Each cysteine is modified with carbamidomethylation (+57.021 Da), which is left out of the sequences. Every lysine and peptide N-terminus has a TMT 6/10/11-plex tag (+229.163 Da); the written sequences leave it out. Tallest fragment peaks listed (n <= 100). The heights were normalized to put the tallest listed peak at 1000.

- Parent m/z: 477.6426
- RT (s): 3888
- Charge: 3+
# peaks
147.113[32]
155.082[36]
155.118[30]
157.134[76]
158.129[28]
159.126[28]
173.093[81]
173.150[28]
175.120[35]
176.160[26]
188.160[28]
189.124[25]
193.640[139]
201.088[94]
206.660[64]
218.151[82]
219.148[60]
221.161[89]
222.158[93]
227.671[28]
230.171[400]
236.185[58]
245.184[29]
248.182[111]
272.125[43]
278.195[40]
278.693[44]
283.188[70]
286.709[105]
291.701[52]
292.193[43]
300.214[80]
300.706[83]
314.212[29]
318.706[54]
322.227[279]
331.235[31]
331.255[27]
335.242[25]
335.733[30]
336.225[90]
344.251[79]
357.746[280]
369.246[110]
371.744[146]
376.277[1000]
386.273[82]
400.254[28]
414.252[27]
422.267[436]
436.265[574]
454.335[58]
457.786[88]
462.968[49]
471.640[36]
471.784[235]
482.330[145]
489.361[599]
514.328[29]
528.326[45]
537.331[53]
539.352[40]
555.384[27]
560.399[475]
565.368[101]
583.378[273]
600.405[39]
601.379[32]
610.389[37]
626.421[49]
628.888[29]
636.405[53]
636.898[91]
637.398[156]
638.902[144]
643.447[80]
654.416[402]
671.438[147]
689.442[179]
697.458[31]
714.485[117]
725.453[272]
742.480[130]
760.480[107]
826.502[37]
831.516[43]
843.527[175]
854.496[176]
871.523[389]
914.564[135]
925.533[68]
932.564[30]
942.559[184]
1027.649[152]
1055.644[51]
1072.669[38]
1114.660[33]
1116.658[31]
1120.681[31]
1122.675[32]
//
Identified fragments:
376.28 y1+
489.36 y2+
436.27 b6++
560.40 y3+
654.42 b4-NH3+
230.17 tag ion
871.52 b6+
583.38 b3-NH3+
725.45 b5-NH3+
471.78 b7++
942.56 b7+
689.44 y4+
854.50 b6-NH3+
843.53 a6+
1027.65 a8+
671.44 b4+
371.74 b5++
482.33 b2-NH3+
193.64 b1++
914.56 a7+
742.48 b5+
714.49 a5+
760.48 y5+
201.09 internal-AE
336.23 b4++
300.71 b3++
386.27 b1+
173.09 internal-TA
643.45 a4+
925.53 b7-NH3+
291.70 b3-H2O++
1055.64 b8+
528.33 b8++
831.52 y6+
292.19 b3-NH3++
272.13 internal-AAE
600.41 b3+
155.08 internal-TA-H2O
471.64 precursor-H2O+++
932.56 y7+
245.18 y2++
514.33 y8-H2O++
Match: RITAAEALK (almost certain, 99%)
PTMs: only the fixed ones | Calculated monoisotopic mass: 1429.9022 Da | Mass error: +2.6 ppm | Explained intensity: 66% | Bonds covered: 8 of 8 | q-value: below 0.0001 | Protein: Calcium/calmodulin-dependent protein kinase type II subunit alpha (Camk2a, P11798) | Protein's organism: Mus musculus | Observed mass: 1429.906 Da | Order not fixed by the main ion series: none

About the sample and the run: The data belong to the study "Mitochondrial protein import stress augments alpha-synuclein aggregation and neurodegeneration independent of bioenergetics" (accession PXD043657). Taxon: Mus musculus. The sample: material: spinal cord, Triton X-100 insoluble fraction; extract: 0.5% Triton X-100 insoluble fraction. The proteins underwent trypsin digestion. What were the spectra measured on? Orbitrap Fusion Lumos.